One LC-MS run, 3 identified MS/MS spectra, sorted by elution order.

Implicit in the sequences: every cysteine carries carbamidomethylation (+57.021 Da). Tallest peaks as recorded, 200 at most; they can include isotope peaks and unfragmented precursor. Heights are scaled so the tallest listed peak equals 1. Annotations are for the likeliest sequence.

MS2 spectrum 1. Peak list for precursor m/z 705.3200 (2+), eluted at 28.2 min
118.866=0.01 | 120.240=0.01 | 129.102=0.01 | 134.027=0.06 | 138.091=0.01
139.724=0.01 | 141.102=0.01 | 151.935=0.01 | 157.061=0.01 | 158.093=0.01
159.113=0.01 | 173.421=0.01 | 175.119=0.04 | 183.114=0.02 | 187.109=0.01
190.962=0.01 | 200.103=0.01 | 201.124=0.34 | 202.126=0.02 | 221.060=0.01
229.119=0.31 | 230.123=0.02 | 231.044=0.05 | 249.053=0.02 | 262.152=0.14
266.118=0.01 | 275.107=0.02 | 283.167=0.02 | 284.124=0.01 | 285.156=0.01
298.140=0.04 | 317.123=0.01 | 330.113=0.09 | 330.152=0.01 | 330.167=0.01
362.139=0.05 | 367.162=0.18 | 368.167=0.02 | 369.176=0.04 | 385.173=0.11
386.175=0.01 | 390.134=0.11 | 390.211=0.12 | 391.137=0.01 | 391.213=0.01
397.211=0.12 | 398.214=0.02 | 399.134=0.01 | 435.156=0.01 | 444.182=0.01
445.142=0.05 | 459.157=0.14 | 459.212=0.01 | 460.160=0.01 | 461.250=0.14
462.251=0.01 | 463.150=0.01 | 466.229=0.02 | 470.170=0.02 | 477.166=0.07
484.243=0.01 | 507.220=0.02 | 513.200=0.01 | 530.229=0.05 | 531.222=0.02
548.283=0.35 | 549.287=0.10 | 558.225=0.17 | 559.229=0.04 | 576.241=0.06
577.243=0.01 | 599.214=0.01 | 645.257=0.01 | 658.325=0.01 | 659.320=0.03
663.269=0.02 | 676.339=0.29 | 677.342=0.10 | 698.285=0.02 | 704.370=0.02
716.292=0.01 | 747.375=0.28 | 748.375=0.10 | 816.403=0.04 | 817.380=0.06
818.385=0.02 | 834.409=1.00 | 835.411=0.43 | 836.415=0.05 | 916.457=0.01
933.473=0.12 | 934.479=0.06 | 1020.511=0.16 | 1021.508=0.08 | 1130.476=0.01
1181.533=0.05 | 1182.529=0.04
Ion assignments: 158.093 [y(1)-NH3], 159.113 [int SV-CO], 175.119 [y(1)], 187.109 [int SV], 200.103 [int AQ], 201.124 [a(2)], 202.126 [a(2) 13C], 229.119 [b(2)], 230.123 [b(2) 13C], 262.152 [y(2)], 390.211 [y(3)], 391.213 [y(3) 13C], 461.250 [y(4)], 462.251 [y(4) 13C], 548.283 [y(5)], 549.287 [y(5) 13C], 658.325 [y(6)-H2O], 676.339 [y(6)], 677.342 [y(6) 13C], 747.375 [y(7)], 748.375 [y(7) 13C], 816.403 [y(8)-H2O], 817.380 [y(8)-NH3], 818.385 [y(8)-NH3 13C], 834.409 [y(8)], 835.411 [y(8) 13C], 836.415 [y(8) 13C2], 916.457 [y(9)-NH3], 933.473 [y(9)], 934.479 [y(9) 13C], 1020.511 [y(10)], 1021.508 [y(10) 13C], 1130.476 [b(11)-NH3]
Suggested sequence: DLCSVSAQSAQSR selected as M+1 (prob. 90%)

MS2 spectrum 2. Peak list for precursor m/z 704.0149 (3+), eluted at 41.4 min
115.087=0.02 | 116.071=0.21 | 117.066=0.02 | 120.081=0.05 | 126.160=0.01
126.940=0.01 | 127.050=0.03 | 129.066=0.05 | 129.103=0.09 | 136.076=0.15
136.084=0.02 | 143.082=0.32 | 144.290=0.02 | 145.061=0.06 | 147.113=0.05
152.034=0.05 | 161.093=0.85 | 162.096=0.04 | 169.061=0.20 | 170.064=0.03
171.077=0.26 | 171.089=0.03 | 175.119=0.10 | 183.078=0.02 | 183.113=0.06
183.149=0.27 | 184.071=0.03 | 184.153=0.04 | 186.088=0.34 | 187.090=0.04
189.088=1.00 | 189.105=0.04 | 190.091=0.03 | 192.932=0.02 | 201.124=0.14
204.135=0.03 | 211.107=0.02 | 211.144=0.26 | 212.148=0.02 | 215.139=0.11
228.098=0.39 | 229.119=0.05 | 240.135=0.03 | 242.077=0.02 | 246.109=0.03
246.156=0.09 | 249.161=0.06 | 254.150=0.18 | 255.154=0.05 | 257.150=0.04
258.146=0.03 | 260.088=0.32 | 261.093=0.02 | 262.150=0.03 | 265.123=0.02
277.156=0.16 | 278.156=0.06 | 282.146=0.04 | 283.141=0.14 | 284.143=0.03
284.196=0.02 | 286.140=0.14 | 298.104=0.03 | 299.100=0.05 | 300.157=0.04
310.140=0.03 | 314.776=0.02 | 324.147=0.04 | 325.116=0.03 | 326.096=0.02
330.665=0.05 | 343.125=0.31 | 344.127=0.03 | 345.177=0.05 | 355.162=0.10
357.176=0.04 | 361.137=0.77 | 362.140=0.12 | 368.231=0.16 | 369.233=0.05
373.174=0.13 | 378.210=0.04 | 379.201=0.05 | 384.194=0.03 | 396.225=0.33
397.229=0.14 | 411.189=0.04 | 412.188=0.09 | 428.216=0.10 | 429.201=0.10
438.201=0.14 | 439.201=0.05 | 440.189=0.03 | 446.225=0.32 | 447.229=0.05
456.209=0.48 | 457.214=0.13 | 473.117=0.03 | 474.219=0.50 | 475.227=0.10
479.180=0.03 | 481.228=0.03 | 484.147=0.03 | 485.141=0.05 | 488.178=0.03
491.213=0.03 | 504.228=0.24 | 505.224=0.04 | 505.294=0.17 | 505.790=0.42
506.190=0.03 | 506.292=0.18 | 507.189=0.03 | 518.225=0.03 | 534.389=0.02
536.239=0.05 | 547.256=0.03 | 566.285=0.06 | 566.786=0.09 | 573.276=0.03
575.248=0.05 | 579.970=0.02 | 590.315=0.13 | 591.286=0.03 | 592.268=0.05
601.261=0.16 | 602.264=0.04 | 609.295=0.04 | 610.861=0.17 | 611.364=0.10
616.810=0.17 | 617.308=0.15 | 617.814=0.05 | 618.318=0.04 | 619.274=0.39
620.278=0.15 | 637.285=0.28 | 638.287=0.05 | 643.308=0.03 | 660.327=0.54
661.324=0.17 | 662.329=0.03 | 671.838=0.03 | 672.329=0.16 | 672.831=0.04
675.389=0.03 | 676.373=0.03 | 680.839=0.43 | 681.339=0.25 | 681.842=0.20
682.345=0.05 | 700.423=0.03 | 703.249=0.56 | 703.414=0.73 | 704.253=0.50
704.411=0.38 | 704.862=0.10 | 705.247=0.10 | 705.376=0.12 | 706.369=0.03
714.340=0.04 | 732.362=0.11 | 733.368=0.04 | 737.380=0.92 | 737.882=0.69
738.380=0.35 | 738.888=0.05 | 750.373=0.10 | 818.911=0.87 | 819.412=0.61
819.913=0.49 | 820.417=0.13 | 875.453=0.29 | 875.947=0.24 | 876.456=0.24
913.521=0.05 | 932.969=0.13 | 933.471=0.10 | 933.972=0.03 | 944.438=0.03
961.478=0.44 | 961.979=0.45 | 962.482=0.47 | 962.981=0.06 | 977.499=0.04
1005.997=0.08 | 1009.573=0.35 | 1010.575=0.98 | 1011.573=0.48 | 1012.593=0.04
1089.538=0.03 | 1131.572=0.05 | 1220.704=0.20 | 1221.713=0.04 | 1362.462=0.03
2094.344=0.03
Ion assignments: 117.066 [int SG-CO], 127.050 [int SG-H2O], 136.076 [immonium Y], 145.061 [int SG], 161.093 [a(2)], 162.096 [a(2) 13C], 171.077 [b(2)-H2O], 175.119 [y(1)], 183.113 [int LS-H2O], 189.088 [b(2)], 190.091 [b(2) 13C], 201.124 [int LS], 228.098 [b(3)-H2O], 229.119 [int DL], 240.135 [int GLS-H2O], 242.077 [int SGD-H2O], 246.109 [b(3)], 246.156 [y(2)], 249.161 [int LY-CO], 258.146 [int GLS], 260.088 [int SGD], 261.093 [int SGD 13C], 277.156 [int LY], 286.140 [int GDL], 343.125 [b(4)-H2O], 344.127 [b(4)-H2O 13C], 361.137 [b(4)], 362.140 [b(4) 13C], 373.174 [int SGDL], 428.216 [y(7)-H2O^2], 446.225 [a(5)], 447.229 [a(5) 13C], 456.209 [b(5)-H2O], 457.214 [b(5)-H2O 13C], 474.219 [b(5)], 475.227 [b(5) 13C], 619.274 [b(6)-H2O], 620.278 [b(6)-H2O 13C], 637.285 [b(6)], 638.287 [b(6) 13C], 671.838 [y(12)-H2O^2], 672.329 [y(12)-NH3^2], 672.831 [y(12)-NH3^2 13C], 680.839 [y(12)^2], 681.339 [y(12)^2 13C], 681.842 [y(12)^2 13C2], 682.345 [y(12)^2 13C3], 732.362 [b(7)-H2O], 733.368 [b(7)-H2O 13C], 737.380 [y(13)^2], 737.882 [y(13)^2 13C], 738.380 [y(13)^2 13C2], 738.888 [y(13)^2 13C3], 750.373 [b(7)], 818.911 [y(14)^2], 819.412 [y(14)^2 13C], 819.913 [y(14)^2 13C2], 820.417 [y(14)^2 13C3], 875.453 [y(15)^2], 875.947 [y(15)^2 13C], 876.456 [y(15)^2 13C2], 932.969 [y(16)^2], 933.471 [y(16)^2 13C], 933.972 [y(16)^2 13C2], 961.478 [y(17)^2], 961.979 [y(17)^2 13C], 962.482 [y(17)^2 13C2], 962.981 [y(17)^2 13C3]
Suggested sequence: TSGDLYLQ[Deamidated]TGLSVDRPCAR (prob. 90%)

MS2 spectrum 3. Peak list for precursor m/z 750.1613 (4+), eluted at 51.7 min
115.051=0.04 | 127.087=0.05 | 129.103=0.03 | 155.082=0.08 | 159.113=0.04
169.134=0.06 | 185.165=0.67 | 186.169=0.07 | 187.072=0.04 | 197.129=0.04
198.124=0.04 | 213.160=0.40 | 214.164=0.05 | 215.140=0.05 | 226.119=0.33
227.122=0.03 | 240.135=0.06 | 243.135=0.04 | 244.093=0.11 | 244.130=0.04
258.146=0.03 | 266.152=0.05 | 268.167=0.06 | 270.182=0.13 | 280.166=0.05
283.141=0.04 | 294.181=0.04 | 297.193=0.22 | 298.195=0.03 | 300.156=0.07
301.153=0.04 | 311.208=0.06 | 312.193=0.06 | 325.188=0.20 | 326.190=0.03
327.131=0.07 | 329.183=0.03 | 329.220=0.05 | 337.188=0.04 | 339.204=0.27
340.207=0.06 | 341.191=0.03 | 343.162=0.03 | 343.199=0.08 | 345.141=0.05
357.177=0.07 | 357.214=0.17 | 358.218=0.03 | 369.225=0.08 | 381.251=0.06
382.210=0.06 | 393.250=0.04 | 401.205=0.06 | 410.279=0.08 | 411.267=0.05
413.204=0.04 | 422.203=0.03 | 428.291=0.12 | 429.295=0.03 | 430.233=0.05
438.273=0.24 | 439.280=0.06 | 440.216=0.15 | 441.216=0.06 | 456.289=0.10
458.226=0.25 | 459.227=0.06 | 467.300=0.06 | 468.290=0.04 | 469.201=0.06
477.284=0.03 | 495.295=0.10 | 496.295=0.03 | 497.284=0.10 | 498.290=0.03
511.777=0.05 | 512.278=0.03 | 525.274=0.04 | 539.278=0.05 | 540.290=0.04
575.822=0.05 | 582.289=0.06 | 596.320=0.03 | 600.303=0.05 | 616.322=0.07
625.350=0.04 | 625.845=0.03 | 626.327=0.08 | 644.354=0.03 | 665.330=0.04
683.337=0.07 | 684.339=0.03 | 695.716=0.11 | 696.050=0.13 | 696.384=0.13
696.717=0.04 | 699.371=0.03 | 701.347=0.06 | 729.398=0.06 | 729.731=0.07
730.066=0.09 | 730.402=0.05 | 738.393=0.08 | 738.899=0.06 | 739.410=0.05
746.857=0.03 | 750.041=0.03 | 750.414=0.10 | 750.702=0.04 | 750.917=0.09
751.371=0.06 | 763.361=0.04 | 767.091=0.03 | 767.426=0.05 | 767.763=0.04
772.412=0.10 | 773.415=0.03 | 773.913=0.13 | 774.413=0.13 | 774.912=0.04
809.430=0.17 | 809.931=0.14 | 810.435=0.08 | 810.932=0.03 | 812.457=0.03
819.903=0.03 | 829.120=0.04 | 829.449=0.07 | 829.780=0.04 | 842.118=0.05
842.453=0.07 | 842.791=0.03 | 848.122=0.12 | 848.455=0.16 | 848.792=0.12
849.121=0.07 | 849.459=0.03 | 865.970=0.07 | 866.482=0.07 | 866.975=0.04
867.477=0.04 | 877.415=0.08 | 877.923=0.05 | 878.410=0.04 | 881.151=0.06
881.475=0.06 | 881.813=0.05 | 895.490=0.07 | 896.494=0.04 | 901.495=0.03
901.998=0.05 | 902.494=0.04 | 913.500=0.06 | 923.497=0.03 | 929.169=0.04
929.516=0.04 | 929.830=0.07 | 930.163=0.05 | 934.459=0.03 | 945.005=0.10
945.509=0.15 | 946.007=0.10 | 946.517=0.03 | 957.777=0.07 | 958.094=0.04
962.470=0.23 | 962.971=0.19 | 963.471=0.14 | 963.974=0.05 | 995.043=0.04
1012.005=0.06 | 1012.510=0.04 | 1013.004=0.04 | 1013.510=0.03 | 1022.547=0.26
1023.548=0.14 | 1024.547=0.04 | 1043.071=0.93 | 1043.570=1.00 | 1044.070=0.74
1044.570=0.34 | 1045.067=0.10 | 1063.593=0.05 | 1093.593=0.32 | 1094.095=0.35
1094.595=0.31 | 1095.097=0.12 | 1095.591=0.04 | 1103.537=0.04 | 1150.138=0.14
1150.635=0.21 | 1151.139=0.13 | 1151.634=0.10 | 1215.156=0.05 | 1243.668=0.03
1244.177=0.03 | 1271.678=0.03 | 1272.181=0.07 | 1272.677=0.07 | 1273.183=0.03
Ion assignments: 115.051 [int GG], 169.134 [int PV-CO], 185.165 [a(2)], 186.169 [a(2) 13C], 187.072 [int GQ[Deamidated]], 197.129 [int PV], 198.124 [int QP-CO], 213.160 [b(2)], 214.164 [b(2) 13C], 215.140 [int LT], 226.119 [int QP], 227.122 [int QP 13C], 240.135 [int LGS-H2O], 243.135 [int Q[Deamidated]L], 244.093 [int GGQ[Deamidated]], 244.130 [int GSV], 258.146 [int LGS], 270.182 [b(3)], 294.181 [int LTP-H2O], 300.156 [int GQ[Deamidated]L], 301.153 [int GSVG], 312.193 [int LTP], 329.220 [a(4)], 339.204 [b(4)-H2O], 340.207 [b(4)-H2O 13C], 343.162 [int VGGQ[Deamidated]], 343.199 [int SALA], 357.177 [int GGQ[Deamidated]L], 357.214 [b(4)], 358.218 [b(4) 13C], 369.225 [y(3)], 401.205 [int GQ[Deamidated]LT], 428.291 [a(5)], 429.295 [a(5) 13C], 438.273 [b(5)-H2O], 439.280 [b(5)-H2O 13C], 456.289 [b(5)], 495.295 [b(6)-H2O], 496.295 [b(6)-H2O 13C], 497.284 [y(4)], 498.290 [y(4) 13C], 511.777 [y(8)^2], 512.278 [y(8)^2 13C], 575.822 [y(9)^2], 626.327 [y(5)], 644.354 [y(10)^2], 695.716 [y(19)^3], 696.050 [y(19)^3 13C], 696.384 [y(19)^3 13C2], 696.717 [y(19)^3 13C3], 699.371 [b(8)], 729.398 [y(20)^3], 729.731 [y(20)^3 13C], 730.066 [y(20)^3 13C2], 730.402 [y(20)^3 13C3], 738.393 [y(12)^2], 738.899 [y(12)^2 13C], 739.410 [y(6)], 767.091 [y(21)^3], 767.426 [y(21)^3 13C], 767.763 [y(21)^3 13C2], 773.913 [y(13)^2], 774.413 [y(13)^2 13C], 774.912 [y(13)^2 13C2], 809.430 [y(14)^2], 809.931 [y(14)^2 13C], 810.435 [y(14)^2 13C2], 810.932 [y(14)^2 13C3], 812.457 [b(9)], 829.120 [y(23)^3], 829.449 [y(23)^3 13C], 829.780 [y(23)^3 13C2], 848.122 [y(24)^3], 848.455 [y(24)^3 13C], 848.792 [y(24)^3 13C2], 849.121 [y(24)^3 13C3], 865.970 [y(15)^2], 881.151 [y(25)^3], 895.490 [b(10)-H2O], 896.494 [b(10)-H2O 13C], 901.495 [y(16)^2], 901.998 [y(16)^2 13C], 902.494 [y(16)^2 13C2], 913.500 [b(10)], 929.169 [y(27)^3], 945.005 [y(17)^2], 945.509 [y(17)^2 13C], 946.007 [y(17)^2 13C2], 946.517 [y(17)^2 13C3], 1022.547 [y(8)], 1023.548 [y(8) 13C], 1024.547 [y(8) 13C2], 1043.071 [y(19)^2], 1043.570 [y(19)^2 13C], 1044.070 [y(19)^2 13C2], 1044.570 [y(19)^2 13C3], 1093.593 [y(20)^2], 1094.095 [y(20)^2 13C], 1094.595 [y(20)^2 13C2], 1095.097 [y(20)^2 13C3], 1150.138 [y(21)^2], 1150.635 [y(21)^2 13C], 1151.139 [y(21)^2 13C2], 1151.634 [y(21)^2 13C3], 1271.678 [y(24)^2], 1272.181 [y(24)^2 13C], 1272.677 [y(24)^2 13C2], 1273.183 [y(24)^2 13C3]
Suggested sequence: VLGSVGGQ[Deamidated]LTPVSALAASTHKPWLEQPPR (prob. 95%)

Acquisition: Species sampled: Homo sapiens. The peptides come from proteins digested with trypsin. Tandem mass spectra were obtained by HCD.